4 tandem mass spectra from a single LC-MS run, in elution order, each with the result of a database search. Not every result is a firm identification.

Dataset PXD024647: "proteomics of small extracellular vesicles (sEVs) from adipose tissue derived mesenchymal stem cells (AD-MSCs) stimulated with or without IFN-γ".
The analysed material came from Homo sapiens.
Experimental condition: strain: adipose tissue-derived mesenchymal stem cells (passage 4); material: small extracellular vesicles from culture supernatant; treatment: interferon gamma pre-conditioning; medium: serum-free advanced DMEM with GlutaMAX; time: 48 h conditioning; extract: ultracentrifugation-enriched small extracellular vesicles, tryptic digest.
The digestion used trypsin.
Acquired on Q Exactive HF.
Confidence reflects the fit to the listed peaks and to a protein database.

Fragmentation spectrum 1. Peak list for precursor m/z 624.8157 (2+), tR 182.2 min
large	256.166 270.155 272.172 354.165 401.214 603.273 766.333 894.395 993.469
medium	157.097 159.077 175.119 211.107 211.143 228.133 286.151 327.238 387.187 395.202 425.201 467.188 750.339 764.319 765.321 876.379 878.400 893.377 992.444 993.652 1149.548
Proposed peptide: unassigned
Precursor neutral mass: 1247.617 Da

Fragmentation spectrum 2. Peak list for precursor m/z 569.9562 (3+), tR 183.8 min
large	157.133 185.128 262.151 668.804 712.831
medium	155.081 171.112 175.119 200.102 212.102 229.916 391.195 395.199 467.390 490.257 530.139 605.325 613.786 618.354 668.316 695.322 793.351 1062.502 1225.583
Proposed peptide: IAVAQYS[+27.9949]DDVKVESR - probable, 85%
Matched intensity: 73% | Precursor neutral mass: 1706.847 Da | Residues whose order the peaks leave open: I1-A2, A4-Q5, S7-V10
Fragment assignments: a2 at 157.133 | int. AV at 171.112 | y1 at 175.119 | b2 at 185.128 | int. AQ at 200.102 | y2 at 262.151 | y3 at 391.195 | y4 at 490.257 | y5 at 618.354 | y11-H2O++ at 668.316 | y11-NH3++ at 668.804 | y12++ at 712.831 | y9 at 1062.502 | y10 at 1225.583

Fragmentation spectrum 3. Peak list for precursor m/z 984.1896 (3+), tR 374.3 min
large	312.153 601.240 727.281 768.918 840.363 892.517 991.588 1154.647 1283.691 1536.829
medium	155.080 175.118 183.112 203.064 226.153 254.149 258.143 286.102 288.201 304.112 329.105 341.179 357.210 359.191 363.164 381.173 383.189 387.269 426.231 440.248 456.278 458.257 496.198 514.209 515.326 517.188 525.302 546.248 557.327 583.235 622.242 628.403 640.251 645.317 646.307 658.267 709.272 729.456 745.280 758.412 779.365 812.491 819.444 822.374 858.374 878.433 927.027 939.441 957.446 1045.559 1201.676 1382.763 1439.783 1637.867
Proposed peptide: EVT[-18.0106]SDSGSIVVSGLTPGVEYVYTIQVLR - uncertain, 45%; or EVTS[-18.0106]DSGSIVVSGLTPGVEYVYTIQVLR - outside chance, 20%; or E[-18.0106]VTSDSGSIVVSGLTPGVEYVYTIQVLR - outside chance, 15%; or EVTSD[-18.0106]SGSIVVSGLTPGVEYVYTIQVLR - outside chance, 10%
Precursor neutral mass: 2949.547 Da
Fragment assignments (top candidate): int. PG at 155.080 | y1 at 175.118 | int. VT[-18.0106] at 183.112 | int. SD at 203.064 | int. PGV at 254.149 | int. GSI at 258.143 | int. T[-18.0106]SD at 286.102 | y2 at 288.201 | b3 at 312.153 | int. GSIV at 357.210 | int. SGLT at 359.191 | b4-H2O at 381.173 | int. PGVE at 383.189 | y3 at 387.269 | b5-H2O at 496.198 | b5 at 514.209 | y4 at 515.326 | int. PGVEY at 546.248 | b6-H2O at 583.235 | b6 at 601.240 | y5 at 628.403 | b7-H2O at 640.251 | int. PGVEYV at 645.317 | b7 at 658.267 | b8-H2O at 727.281 | y6 at 729.456 | y13++ at 768.918 | y14++ at 819.444 | b9-H2O at 840.363 | b9 at 858.374 | y7 at 892.517 | b10-H2O at 939.441 | b10 at 957.446 | y8 at 991.588 | y9 at 1154.647 | y10 at 1283.691 | y11 at 1382.763 | y12 at 1439.783 | y13 at 1536.829 | y14 at 1637.867

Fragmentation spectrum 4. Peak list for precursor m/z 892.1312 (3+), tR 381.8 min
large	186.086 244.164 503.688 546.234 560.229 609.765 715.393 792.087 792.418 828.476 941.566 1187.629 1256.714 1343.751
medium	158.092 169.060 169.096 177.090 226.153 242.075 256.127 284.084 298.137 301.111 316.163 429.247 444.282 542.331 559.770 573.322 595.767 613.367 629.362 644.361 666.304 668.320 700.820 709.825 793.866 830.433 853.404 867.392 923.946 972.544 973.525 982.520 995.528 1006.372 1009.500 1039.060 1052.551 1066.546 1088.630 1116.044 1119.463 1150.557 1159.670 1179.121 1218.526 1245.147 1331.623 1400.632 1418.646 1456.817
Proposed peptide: NADPAELEQIVLSPAFILAAESLPK with a calcium ion in place of two protons (+37.947 Da) (unlocalised) - probable, 90%
Precursor neutral mass: 2673.372 Da
Fragment assignments: a2 at 158.092 | b2-NH3 at 169.060 | int. PA at 169.096 | b2 at 186.086 | y2-H2O at 226.153 | y2 at 244.164 | int. SPA at 256.127 | b3-NH3 at 284.084 | int. PAE at 298.137 | b3 at 301.111 | int. PAF at 316.163 | int. PAFI at 429.247 | y4 at 444.282 | int. PAFIL at 542.331 | y5 at 573.322 | int. PAFILA at 613.367 | y6 at 644.361 | y7 at 715.393 | y22+++ at 792.087 | y22+++ isotope at 792.418 | y8 at 828.476 | y23+++ at 830.433 | y9 at 941.566 | y18-H2O++ at 973.525 | y18++ at 982.520 | b9 at 1006.372 | y19++ at 1039.060 | y10 at 1088.630 | b10 at 1119.463 | y11 at 1159.670 | y22-NH3++ at 1179.121 | y22++ at 1187.629 | b11 at 1218.526 | y23++ at 1245.147 | y12 at 1256.714 | b12 at 1331.623 | y13 at 1343.751 | b13-H2O at 1400.632 | b13 at 1418.646 | y14 at 1456.817